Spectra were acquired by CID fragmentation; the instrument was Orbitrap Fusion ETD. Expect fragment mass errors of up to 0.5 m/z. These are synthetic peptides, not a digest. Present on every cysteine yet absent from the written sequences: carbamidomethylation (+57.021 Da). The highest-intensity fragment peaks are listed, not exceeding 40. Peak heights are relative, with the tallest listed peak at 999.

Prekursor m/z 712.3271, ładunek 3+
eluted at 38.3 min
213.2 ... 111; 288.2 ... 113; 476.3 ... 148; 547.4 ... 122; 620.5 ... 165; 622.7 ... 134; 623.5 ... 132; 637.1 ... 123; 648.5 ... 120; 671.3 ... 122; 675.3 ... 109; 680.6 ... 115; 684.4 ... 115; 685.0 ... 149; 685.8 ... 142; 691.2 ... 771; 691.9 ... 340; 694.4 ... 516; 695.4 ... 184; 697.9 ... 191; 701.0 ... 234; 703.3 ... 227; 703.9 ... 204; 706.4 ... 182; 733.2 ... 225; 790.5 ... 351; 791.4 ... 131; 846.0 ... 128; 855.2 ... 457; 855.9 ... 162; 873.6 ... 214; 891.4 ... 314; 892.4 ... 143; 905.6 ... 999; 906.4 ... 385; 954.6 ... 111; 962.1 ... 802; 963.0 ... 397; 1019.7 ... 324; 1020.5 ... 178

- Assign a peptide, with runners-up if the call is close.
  {"PDITEDCYLHPNILCM[Oxidation]K": "99%"}

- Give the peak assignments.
  - 891.4: y7
- 733.2: y11^2
- 790.5: y12^2
- 855.2: y13^2
- 905.6: y14^2
- 962.1: y15^2
- 1019.7: y16^2
- 213.2: b2
- 622.7: b10^2
- 846.0: y13-18^2
- 671.3: b6 or b11^2
- 706.4: parent-18^3
- 892.4: y7 isotope